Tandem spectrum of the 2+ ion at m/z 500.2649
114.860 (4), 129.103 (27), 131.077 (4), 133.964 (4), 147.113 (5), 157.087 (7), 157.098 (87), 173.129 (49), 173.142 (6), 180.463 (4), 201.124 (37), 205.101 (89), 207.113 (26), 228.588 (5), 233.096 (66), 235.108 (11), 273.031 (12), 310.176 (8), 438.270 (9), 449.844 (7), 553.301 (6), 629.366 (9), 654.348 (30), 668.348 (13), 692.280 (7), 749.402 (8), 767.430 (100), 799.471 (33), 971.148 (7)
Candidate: TMLTDKYK (confident)
Modified residues: none
Chemical formula: C44H74N10O14S
Monoisotopic mass: 998.5107 Da
Share of listed intensity explained: 50%
Bond coverage: 6 of 7
Measured neutral mass: 998.515 Da
Fragment annotation: 129.103 y1-H2O, 147.113 y1, 205.101 a2, 233.096 b2, 310.176 y2, 438.270 y3, 553.301 y4, 654.348 y5, 767.430 y6

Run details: The sample was prepared from Homo sapiens. The peptide ions were fragmented by HCD.